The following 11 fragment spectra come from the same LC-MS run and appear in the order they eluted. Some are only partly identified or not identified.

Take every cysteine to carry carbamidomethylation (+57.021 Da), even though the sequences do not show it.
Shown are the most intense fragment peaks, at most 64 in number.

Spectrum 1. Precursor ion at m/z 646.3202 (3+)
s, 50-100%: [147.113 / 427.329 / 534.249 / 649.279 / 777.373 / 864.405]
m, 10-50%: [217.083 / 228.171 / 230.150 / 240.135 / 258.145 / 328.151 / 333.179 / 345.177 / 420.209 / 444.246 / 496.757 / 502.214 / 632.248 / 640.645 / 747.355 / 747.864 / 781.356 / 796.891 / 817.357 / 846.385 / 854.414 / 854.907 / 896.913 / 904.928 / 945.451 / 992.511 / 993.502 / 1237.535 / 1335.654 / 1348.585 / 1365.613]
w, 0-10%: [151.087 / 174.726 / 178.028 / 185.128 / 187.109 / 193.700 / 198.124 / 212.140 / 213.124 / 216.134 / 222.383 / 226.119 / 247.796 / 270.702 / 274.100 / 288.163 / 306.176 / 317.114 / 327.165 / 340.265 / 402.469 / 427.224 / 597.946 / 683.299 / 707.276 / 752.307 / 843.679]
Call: KTDVKEEDKSKDNSGEK
Probability: 0.99
Interpreted peaks: 864.405 y8; 649.279 y6; 534.249 y5; 777.373 y7; 147.113 y1; 945.451 b8; 904.928 y16++; 420.209 y4; 1365.613 y12; 496.757 y9++; 217.083 internal-TD; 258.145 y2-H2O; 328.151 b3-NH3; 1348.585 y12-NH3; 228.171 internal-VK; 747.355 y13++; 796.891 y14++; 345.177 b3; 640.645 p-NH3+++; 444.246 b4; 230.150 b2; 333.179 y3; 502.214 internal-KEED; 632.248 y6-NH3; 212.140 b2-H2O; 216.134 internal-KS; 327.165 b3-H2O; 198.124 internal-KS-H2O; 213.124 b2-NH3

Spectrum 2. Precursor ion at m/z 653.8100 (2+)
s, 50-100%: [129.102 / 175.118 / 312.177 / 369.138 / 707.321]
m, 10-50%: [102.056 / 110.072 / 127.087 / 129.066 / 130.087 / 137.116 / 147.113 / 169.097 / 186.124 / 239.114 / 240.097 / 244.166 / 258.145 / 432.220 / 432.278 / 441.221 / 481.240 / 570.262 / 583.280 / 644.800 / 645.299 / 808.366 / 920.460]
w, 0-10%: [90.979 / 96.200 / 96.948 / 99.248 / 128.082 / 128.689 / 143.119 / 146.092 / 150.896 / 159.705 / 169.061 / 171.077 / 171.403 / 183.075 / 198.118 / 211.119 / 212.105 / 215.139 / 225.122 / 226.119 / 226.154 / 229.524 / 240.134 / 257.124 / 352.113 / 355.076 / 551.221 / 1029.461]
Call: QQELTHQ(deam)EHR
Probability: 0.99
Interpreted peaks: 175.118 y1; 312.177 y2; 369.138 b3-NH3; 707.321 y5; 240.097 b2-NH3; 110.072 imm H; 645.299 p-NH3++; 239.114 b2-H2O; 808.366 y6; 644.800 p-H2O++; 570.262 y4; 481.240 b4-H2O; 102.056 imm E; 441.221 y3; 215.139 internal-LT; 257.124 b2

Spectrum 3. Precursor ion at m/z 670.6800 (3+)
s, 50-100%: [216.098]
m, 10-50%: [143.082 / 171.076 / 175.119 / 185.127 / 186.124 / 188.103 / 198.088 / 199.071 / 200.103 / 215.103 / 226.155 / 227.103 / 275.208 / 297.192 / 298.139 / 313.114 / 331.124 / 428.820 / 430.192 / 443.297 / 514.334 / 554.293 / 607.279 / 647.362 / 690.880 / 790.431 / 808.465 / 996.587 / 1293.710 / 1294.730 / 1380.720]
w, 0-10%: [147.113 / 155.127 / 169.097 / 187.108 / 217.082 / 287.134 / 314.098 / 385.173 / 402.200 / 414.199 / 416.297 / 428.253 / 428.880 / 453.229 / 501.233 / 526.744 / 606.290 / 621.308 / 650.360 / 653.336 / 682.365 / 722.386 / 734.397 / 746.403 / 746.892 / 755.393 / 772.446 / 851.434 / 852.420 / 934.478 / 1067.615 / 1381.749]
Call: NTDVAQSPEAPKQEAPAKK via the M+1 peak
Probability: 0.90
Interpreted peaks: 216.098 b2; 996.587 y9; 188.103 a2; 331.124 b3; 199.071 b2-NH3; 443.297 y4; 554.293 internal-PKQEA; 297.192 internal-APK; 298.139 internal-PEA; 313.114 b3-H2O; 1293.710 y12; 790.431 y15++; 198.088 b2-H2O; 275.208 y2; 200.103 internal-AQ; 215.103 internal-DV; 227.103 internal-PE; 647.362 y12++; 226.155 internal-PK; 690.880 y13++; 514.334 y5; 430.192 b4; 385.173 internal-SPEA; 314.098 b3-NH3; 147.113 y1; 217.082 internal-TD; 187.108 internal-DV-CO; 287.134 internal-AQS; 501.233 b5; 746.403 y14-NH3++; 402.200 a4; 169.097 internal-AP; 414.199 internal-DVAQ; 1067.615 y10; 682.365 y13-NH3++

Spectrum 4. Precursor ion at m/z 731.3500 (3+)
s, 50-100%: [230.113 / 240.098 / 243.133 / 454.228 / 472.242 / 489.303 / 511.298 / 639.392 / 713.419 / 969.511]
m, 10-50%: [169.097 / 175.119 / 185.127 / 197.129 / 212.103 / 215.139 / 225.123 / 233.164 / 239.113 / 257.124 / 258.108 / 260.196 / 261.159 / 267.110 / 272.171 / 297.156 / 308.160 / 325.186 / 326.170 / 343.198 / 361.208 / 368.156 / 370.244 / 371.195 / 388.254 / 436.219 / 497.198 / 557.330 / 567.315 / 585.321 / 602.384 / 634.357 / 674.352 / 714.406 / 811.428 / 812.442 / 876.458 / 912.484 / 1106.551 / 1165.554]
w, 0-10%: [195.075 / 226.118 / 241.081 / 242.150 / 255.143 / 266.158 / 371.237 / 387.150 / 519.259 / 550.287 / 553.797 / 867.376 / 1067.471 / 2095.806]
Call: QQQEELEAEHGTGDKPAAPR via the M+1 peak
Probability: 0.90
Interpreted peaks: 639.392 y6; 511.298 y5; 240.098 b2-NH3; 969.511 y10; 239.113 b2-H2O; 368.156 b3-NH3; 272.171 y2; 257.124 b2; 912.484 y9; 175.119 y1; 497.198 b4-NH3; 387.150 internal-QEE; 867.376 b7-H2O; 255.143 y2-NH3; 1067.471 b9-H2O

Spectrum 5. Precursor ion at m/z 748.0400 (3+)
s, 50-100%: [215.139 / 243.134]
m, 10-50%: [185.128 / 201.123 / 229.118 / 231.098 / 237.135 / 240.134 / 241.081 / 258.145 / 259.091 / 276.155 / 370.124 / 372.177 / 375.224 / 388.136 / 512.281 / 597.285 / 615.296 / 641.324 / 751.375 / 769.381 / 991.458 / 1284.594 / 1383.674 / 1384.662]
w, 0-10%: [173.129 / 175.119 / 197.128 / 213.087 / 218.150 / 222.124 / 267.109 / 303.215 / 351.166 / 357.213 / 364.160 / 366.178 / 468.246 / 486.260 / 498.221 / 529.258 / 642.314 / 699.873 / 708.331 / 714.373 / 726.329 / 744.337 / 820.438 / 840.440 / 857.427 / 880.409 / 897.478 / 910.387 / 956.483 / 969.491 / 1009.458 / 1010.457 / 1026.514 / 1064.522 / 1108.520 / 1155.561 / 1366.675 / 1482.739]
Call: LEEEEKSLEEEKKEHVEK
Probability: 0.90
Interpreted peaks: 215.139 a2; 243.134 b2; 258.145 y2-H2O; 276.155 y2; 512.281 y4; 388.136 internal-EEE; 370.124 internal-EEE-H2O; 372.177 b3; 641.324 y5; 375.224 y3; 357.213 y3-H2O; 366.178 internal-EHV

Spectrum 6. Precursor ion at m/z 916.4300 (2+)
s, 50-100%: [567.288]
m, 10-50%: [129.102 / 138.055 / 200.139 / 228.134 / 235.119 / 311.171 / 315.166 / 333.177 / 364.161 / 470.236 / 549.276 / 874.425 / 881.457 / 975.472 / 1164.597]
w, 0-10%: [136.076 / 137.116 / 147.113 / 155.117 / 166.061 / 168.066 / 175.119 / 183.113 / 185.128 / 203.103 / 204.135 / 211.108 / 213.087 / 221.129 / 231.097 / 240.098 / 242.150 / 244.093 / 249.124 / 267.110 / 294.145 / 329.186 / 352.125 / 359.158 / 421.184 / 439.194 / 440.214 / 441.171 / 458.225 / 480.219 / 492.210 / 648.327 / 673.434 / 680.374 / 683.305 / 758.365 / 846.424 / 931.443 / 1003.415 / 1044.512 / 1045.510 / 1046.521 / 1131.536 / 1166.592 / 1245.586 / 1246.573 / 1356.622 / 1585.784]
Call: NLTEQNSYSNIPHEGK via the M+1 peak
Probability: 0.85
Also possible: something else (0.15)
Interpreted peaks: 567.288 y5; 235.119 internal-PH; 200.139 a2; 228.134 b2; 333.177 y3; 129.102 y1-H2O; 315.166 y3-H2O; 311.171 b3-H2O; 470.236 y4; 364.161 internal-PHE; 881.457 y8; 549.276 y5-H2O; 211.108 b2-NH3; 267.110 internal-HE; 204.135 y2; 1245.586 y11; 231.097 internal-TE; 136.076 imm Y; 1046.521 y9 iso2; 680.374 y6; 1045.510 y9 iso1; 1246.573 b11-H2O; 147.113 y1; 458.225 b4; 1044.512 y9; 329.186 b3; 1131.536 y10; 1356.622 y12-NH3; 440.214 b4-H2O; 203.103 internal-TE-CO; 213.087 internal-TE-H2O; 683.305 b6-NH3; 359.158 internal-TEQ; 421.184 internal-PHEG

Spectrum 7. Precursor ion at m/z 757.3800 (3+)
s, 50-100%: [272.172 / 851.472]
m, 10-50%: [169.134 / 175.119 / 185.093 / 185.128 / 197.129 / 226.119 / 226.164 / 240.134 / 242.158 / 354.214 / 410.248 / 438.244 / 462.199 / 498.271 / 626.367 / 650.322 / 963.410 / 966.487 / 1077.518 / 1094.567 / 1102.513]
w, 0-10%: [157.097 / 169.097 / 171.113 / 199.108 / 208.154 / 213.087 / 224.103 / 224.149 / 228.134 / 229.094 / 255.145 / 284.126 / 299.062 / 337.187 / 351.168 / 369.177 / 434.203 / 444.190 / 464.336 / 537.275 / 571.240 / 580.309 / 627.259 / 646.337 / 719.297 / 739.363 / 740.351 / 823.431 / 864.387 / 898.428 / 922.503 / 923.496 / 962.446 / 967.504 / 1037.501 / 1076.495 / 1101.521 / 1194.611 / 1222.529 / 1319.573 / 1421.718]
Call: VPSGGYSSINNVQDPQKPEPR via the M+1 peak
Probability: 0.90
Interpreted peaks: 851.472 y7; 272.172 y2; 498.271 y4; 175.119 y1; 1094.567 y9; 197.129 b2; 185.093 internal-PS; 169.134 a2; 226.119 internal-PQ; 626.367 y5; 966.487 y8; 1077.518 y9-NH3; 462.199 internal-PSGGY; 354.214 internal-PQK; 157.097 internal-PS-CO; 213.087 internal-DP; 1076.495 b11; 229.094 internal-NN; 580.309 internal-PQKPE; 962.446 b10; 1421.718 y12; 255.145 y2-NH3; 228.134 internal-IN

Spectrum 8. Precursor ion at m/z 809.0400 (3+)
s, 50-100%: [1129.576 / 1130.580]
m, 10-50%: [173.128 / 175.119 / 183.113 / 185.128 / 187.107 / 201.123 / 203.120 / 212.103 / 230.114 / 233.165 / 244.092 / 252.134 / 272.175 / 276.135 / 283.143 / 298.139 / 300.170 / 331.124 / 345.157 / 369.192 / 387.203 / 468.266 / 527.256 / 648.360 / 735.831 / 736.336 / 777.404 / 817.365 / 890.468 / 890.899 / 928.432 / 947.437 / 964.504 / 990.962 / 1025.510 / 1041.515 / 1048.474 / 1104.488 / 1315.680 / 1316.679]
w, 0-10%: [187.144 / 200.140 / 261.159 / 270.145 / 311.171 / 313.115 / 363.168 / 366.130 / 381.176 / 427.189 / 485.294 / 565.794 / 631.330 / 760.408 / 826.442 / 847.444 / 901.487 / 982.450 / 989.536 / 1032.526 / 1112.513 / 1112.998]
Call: VTQDSLFYSSNEFEEYPGRR via the M+1 peak
Probability: 0.90
Interpreted peaks: 175.119 y1; 890.899 y14++; 201.123 b2; 817.365 y13++; 468.266 y4-NH3; 173.128 a2; 990.962 y16++; 736.336 y12++ iso1; 1048.474 y17++; 183.113 b2-H2O; 648.360 y5; 735.831 y12++; 527.256 y8++; 947.437 y15++; 777.404 y6; 331.124 internal-QDS; 311.171 b3-H2O; 427.189 b4-NH3; 313.115 internal-QDS-H2O; 485.294 y4; 982.450 y16-NH3++; 631.330 y5-NH3; 1112.513 y18++

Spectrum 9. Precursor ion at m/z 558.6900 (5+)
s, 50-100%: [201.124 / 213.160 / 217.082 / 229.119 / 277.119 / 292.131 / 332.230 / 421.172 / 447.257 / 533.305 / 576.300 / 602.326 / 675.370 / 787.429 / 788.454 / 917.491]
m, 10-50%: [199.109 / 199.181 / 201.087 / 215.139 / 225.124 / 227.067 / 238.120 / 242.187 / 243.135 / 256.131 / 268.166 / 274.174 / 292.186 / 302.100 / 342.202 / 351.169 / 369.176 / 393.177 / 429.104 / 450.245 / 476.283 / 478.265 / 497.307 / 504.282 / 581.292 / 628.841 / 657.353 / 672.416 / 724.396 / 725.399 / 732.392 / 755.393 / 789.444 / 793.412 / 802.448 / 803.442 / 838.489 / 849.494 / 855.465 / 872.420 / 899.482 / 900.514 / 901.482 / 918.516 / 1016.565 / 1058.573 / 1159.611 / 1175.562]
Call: SGFEPASLKEEVGEEAIVELVEN(deam)GKK
Probability: 0.90
Interpreted peaks: 576.300 y5; 788.454 y7; 447.257 y4; 292.131 b3; 332.230 y3; 675.370 y6; 421.172 b4; 1016.565 y9; 342.202 internal-IVE; 256.131 internal-PAS; 899.482 y8-H2O; 393.177 a4; 238.120 internal-PAS-H2O; 302.100 internal-EN(deam)G; 497.307 internal-PASLK; 1175.562 b11; 450.245 y8-H2O++; 657.353 y6-H2O

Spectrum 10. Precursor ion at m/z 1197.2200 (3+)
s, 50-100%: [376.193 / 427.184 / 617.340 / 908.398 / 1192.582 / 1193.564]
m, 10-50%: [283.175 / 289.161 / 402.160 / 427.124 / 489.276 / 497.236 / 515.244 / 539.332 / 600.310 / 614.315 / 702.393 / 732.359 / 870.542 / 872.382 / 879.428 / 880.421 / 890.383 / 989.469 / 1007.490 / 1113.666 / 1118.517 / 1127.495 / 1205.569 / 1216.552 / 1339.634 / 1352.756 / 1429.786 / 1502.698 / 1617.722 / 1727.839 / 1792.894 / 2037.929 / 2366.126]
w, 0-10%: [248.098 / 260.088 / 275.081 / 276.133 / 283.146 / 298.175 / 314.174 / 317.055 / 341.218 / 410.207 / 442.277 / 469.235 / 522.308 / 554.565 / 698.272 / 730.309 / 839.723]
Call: KENSSSSSTPLSNGPLNGDVDYFGQQFDQISNR via the M+1 peak
Probability: 0.35
Also possible: KENSSSSSTPLSNGPLN(deam)GDVDYFGQQFDQISNR (0.25); KENSSSSSTPLSN(deam)GPLNGDVDYFGQQFDQISNR (0.25)
Interpreted peaks (first sequence): 376.193 y3; 1192.582 y10; 617.340 y5; 908.398 b9; 879.428 y7; 890.383 b9-H2O; 489.276 y4; 1617.722 y13; 1118.517 b11; 732.359 y6; 1007.490 y8; 1339.634 y11; 1502.698 y12; 289.161 y2; 989.469 y8-H2O; 1205.569 b12; 600.310 y5-NH3; 497.236 internal-PLNGD; 298.175 internal-PLS; 276.133 internal-QF

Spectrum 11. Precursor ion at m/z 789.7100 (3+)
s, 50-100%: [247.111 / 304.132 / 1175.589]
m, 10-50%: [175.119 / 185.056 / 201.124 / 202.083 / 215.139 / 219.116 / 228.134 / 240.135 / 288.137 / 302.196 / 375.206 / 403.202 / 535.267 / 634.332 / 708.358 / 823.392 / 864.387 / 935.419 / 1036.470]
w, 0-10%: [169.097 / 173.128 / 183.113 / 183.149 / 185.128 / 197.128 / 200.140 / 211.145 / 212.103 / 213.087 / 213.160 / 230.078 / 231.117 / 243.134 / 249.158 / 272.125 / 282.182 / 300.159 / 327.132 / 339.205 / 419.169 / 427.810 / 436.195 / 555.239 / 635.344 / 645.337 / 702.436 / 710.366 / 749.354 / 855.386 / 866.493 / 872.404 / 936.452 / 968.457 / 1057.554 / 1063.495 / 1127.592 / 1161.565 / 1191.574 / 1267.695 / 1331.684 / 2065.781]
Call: ELTNDGELILTMTADDVVCTR via the M+1 peak
Probability: 0.90
Interpreted peaks: 304.132 internal-MTA; 864.387 y7; 175.119 y1; 535.267 y4; 215.139 a2; 1036.470 y9; 935.419 y8; 634.332 y5; 436.195 y3; 968.457 b9-NH3; 855.386 b8-NH3; 243.134 b2; 749.354 y6; 872.404 b8; 419.169 y3-NH3; 555.239 b5-H2O

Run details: Sampled organism(s): Homo sapiens. Conditions of this sample: material: eutopic endometrial stromal cells; clinical group: control (no endometriosis); method: SILAC spike-in standard, Q Exactive LC-MS/MS. The proteins underwent trypsin digestion. Peptide fragmentation: HCD.